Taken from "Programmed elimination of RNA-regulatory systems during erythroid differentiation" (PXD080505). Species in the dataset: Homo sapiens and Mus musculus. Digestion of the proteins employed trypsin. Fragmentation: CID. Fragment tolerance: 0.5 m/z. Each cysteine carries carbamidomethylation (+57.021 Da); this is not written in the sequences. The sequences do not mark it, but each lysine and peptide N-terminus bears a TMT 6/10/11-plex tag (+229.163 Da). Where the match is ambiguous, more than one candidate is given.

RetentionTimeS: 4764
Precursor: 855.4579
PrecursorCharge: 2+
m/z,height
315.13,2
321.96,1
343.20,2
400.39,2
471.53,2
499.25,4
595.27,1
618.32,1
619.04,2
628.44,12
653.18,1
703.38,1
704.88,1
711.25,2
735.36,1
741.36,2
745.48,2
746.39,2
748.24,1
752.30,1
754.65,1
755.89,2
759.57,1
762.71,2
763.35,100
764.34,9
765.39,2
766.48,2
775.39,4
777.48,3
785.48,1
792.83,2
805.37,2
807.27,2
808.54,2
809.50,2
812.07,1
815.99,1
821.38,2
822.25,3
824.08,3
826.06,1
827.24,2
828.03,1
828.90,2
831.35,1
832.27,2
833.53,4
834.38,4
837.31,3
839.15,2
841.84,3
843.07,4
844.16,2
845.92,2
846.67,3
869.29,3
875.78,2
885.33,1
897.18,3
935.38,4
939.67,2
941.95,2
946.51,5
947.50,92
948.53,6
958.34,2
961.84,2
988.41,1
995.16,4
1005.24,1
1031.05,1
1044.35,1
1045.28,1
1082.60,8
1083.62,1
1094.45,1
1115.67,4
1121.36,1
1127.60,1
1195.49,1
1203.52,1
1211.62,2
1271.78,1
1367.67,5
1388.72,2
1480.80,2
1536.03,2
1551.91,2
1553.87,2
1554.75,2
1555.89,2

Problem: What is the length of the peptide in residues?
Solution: 14 residues in total.

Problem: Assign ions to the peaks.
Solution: 763.35 = y7+; 935.38 = y9+; 1082.60 = y10+; 1211.62 = y11+; 1367.67 = y13+; 400.39 = b2+; 499.25 = b3+; 628.44 = b4+; 775.39 = b5+; 947.50 = b7+; 1115.67 = b9+; 1388.72 = b12+; 1536.03 = b13+; 745.48 = y7-H2O+; 846.67 = prec-H2O++; 764.34 = y7+ isotope; 948.53 = b7+ isotope; 1083.62 = y10+ isotope

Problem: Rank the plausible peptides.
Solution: LGVEFGDPASSVFR
Match confidence: 99%

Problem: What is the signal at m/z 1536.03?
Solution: m/z 1536.03 corresponds to b13+, i.e. the first 13 residues (LGVEFGDPASSVF), charge 1+.

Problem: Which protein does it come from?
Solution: 2',5'-phosphodiesterase 12 (Pde12, Q3TIU4, Mus musculus), residues 182 to 195.

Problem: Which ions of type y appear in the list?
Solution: y7, y9, y10, y11 and y13.